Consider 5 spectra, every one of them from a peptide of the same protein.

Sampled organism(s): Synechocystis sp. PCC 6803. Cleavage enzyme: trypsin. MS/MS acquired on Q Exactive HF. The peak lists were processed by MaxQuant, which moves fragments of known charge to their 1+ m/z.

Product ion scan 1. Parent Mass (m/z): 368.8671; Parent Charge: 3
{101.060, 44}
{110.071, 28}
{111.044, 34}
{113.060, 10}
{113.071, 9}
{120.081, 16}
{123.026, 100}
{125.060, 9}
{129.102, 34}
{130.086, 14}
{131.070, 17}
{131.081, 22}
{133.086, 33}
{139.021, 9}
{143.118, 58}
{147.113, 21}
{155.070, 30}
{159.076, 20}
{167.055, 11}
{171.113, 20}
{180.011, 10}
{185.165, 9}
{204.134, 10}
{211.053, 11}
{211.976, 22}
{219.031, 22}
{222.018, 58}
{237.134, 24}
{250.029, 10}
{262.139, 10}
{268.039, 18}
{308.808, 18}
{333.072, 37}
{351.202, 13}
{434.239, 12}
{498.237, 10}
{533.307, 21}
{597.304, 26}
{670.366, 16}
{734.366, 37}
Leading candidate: TGIVHVM[+15.9949]FGK
Reliability: 0.99
Matched peaks:
{101.060, 44} <?>
{110.071, 28} <immonium H>
{111.044, 34} <?>
{113.060, 10} <?>
{113.071, 9} <?>
{120.081, 16} <immonium F>
{123.026, 100} <?>
{125.060, 9} <?>
{129.102, 34} <y1-H2O>
{130.086, 14} <y1-NH3>
{131.070, 17} <?>
{131.081, 22} <a2>
{133.086, 33} <?>
{139.021, 9} <?>
{143.118, 58} <?>
{147.113, 21} <y1>
{155.070, 30} <?>
{159.076, 20} <b2>
{167.055, 11} <?>
{171.113, 20} <?>
{180.011, 10} <?>
{185.165, 9} <?>
{204.134, 10} <y2>
{211.053, 11} <?>
{211.976, 22} <?>
{219.031, 22} <?>
{222.018, 58} <?>
{237.134, 24} <?>
{250.029, 10} <?>
{262.139, 10} <?>
{268.039, 18} <?>
{308.808, 18} <?>
{333.072, 37} <?>
{351.202, 13} <y3>
{434.239, 12} <y4-CH4SO>
{498.237, 10} <y4>
{533.307, 21} <y5-CH4SO>
{597.304, 26} <y5>
{670.366, 16} <y6-CH4SO>
{734.366, 37} <y6>

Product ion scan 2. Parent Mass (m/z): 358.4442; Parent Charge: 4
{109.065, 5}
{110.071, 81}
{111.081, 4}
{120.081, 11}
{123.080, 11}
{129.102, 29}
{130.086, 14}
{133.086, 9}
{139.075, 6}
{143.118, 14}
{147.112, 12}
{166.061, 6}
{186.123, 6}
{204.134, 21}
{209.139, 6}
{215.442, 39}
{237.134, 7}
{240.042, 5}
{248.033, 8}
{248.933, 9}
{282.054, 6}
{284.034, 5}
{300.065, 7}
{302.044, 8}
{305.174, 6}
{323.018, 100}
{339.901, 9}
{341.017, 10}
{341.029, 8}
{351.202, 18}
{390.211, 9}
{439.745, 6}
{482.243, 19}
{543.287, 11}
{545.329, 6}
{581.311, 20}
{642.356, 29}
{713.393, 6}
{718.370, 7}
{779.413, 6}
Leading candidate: ADRTGIVHVMFGK
Reliability: 0.99
Matched peaks:
{109.065, 5} <?>
{110.071, 81} <immonium H>
{111.081, 4} <?>
{120.081, 11} <immonium F>
{123.080, 11} <?>
{129.102, 29} <y1-H2O>
{130.086, 14} <y1-NH3>
{133.086, 9} <?>
{139.075, 6} <?>
{143.118, 14} <?>
{147.112, 12} <y1>
{166.061, 6} <?>
{186.123, 6} <y2-H2O>
{204.134, 21} <y2>
{209.139, 6} <?>
{215.442, 39} <?>
{237.134, 7} <?>
{240.042, 5} <?>
{248.033, 8} <?>
{248.933, 9} <?>
{282.054, 6} <?>
{284.034, 5} <?>
{300.065, 7} <?>
{302.044, 8} <?>
{305.174, 6} <?>
{323.018, 100} <?>
{339.901, 9} <?>
{341.017, 10} <?>
{341.029, 8} <?>
{351.202, 18} <y3>
{390.211, 9} <?>
{439.745, 6} <?>
{482.243, 19} <y4>
{543.287, 11} <?>
{545.329, 6} <?>
{581.311, 20} <y5>
{642.356, 29} <?>
{713.393, 6} <b7>
{718.370, 7} <y6>
{779.413, 6} <?>

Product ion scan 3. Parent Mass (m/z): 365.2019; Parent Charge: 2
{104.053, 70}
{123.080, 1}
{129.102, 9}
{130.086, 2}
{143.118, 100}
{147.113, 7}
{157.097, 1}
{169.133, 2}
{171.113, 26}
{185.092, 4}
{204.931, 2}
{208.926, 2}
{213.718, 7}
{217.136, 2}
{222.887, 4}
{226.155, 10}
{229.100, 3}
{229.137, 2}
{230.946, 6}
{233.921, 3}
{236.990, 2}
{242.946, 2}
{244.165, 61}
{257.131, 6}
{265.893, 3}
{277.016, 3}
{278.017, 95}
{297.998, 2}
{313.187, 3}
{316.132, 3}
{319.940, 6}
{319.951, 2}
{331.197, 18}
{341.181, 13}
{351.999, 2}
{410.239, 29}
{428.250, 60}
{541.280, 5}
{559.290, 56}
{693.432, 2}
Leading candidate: GLMPSPK
Reliability: 0.99
Matched peaks:
{104.053, 70} <immonium M>
{123.080, 1} <?>
{129.102, 9} <y1-H2O>
{130.086, 2} <y1-NH3>
{143.118, 100} <a2>
{147.113, 7} <y1>
{157.097, 1} <internal-PS-CO>
{169.133, 2} <?>
{171.113, 26} <b2>
{185.092, 4} <internal-PS>
{204.931, 2} <?>
{208.926, 2} <?>
{213.718, 7} <?>
{217.136, 2} <?>
{222.887, 4} <?>
{226.155, 10} <y2-H2O>
{229.100, 3} <internal-MP>
{229.137, 2} <?>
{230.946, 6} <?>
{233.921, 3} <?>
{236.990, 2} <?>
{242.946, 2} <?>
{244.165, 61} <y2>
{257.131, 6} <?>
{265.893, 3} <?>
{277.016, 3} <?>
{278.017, 95} <?>
{297.998, 2} <?>
{313.187, 3} <y3-H2O>
{316.132, 3} <internal-MPS>
{319.940, 6} <?>
{319.951, 2} <?>
{331.197, 18} <y3>
{341.181, 13} <?>
{351.999, 2} <?>
{410.239, 29} <y4-H2O>
{428.250, 60} <y4>
{541.280, 5} <y5-H2O>
{559.290, 56} <y5>
{693.432, 2} <?>

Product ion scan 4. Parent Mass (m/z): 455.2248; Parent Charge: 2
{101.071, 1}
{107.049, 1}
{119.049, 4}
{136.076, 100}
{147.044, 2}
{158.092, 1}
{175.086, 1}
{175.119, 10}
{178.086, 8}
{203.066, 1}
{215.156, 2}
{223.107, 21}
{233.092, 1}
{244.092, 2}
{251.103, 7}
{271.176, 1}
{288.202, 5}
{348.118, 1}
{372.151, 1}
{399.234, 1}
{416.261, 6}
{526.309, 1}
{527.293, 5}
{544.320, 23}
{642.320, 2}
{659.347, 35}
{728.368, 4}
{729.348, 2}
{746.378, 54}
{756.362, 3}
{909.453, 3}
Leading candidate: YSDQQIR
Reliability: 0.99
Matched peaks:
{101.071, 1} <immonium Q>
{107.049, 1} <?>
{119.049, 4} <?>
{136.076, 100} <immonium Y>
{147.044, 2} <?>
{158.092, 1} <y1-NH3>
{175.086, 1} <?>
{175.119, 10} <y1>
{178.086, 8} <?>
{203.066, 1} <internal-SD>
{215.156, 2} <?>
{223.107, 21} <a2>
{233.092, 1} <b2-H2O>
{244.092, 2} <internal-DQ>
{251.103, 7} <b2>
{271.176, 1} <y2-NH3>
{288.202, 5} <y2>
{348.118, 1} <b3-H2O>
{372.151, 1} <internal-DQQ>
{399.234, 1} <y3-NH3>
{416.261, 6} <y3>
{526.309, 1} <y4-H2O>
{527.293, 5} <y4-NH3>
{544.320, 23} <y4>
{642.320, 2} <y5-NH3>
{659.347, 35} <y5>
{728.368, 4} <y6-H2O>
{729.348, 2} <y6-NH3>
{746.378, 54} <y6>
{756.362, 3} <?>
{909.453, 3} <?>

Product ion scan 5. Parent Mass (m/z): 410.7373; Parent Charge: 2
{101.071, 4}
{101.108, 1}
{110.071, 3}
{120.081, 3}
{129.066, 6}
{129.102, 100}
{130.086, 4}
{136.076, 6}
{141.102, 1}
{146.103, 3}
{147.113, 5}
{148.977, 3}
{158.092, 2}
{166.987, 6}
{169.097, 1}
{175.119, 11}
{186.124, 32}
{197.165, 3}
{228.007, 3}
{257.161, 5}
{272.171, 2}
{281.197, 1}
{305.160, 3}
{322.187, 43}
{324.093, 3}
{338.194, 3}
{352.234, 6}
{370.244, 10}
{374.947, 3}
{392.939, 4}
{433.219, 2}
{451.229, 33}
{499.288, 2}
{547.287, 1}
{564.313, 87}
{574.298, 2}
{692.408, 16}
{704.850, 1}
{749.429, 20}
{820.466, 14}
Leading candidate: AGKLEFR
Reliability: 0.99
Matched peaks:
{101.071, 4} <a2>
{101.108, 1} <immonium K>
{110.071, 3} <?>
{120.081, 3} <immonium F>
{129.066, 6} <b2>
{129.102, 100} <?>
{130.086, 4} <?>
{136.076, 6} <?>
{141.102, 1} <?>
{146.103, 3} <?>
{147.113, 5} <?>
{148.977, 3} <?>
{158.092, 2} <y1-NH3>
{166.987, 6} <?>
{169.097, 1} <?>
{175.119, 11} <y1>
{186.124, 32} <internal-GK>
{197.165, 3} <?>
{228.007, 3} <?>
{257.161, 5} <b3>
{272.171, 2} <?>
{281.197, 1} <?>
{305.160, 3} <y2-NH3>
{322.187, 43} <y2>
{324.093, 3} <?>
{338.194, 3} <y5-NH3(2+)>
{352.234, 6} <b4-H2O>
{370.244, 10} <b4>
{374.947, 3} <?>
{392.939, 4} <?>
{433.219, 2} <y3-H2O>
{451.229, 33} <y3>
{499.288, 2} <b5>
{547.287, 1} <y4-NH3>
{564.313, 87} <y4>
{574.298, 2} <?>
{692.408, 16} <y5>
{704.850, 1} <?>
{749.429, 20} <y6>
{820.466, 14} <parent>

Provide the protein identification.
Large ribosomal subunit protein uL1 (rplA, P36236).

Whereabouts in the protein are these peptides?
YSDQQIR (55-61), GLMPSPK (136-142), AGKLEFR (159-165), ADRTGIVHVMFGK (166-178), TGIVHVMFGK (169-178).

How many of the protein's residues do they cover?
14% of the protein: 34 of 238 residues.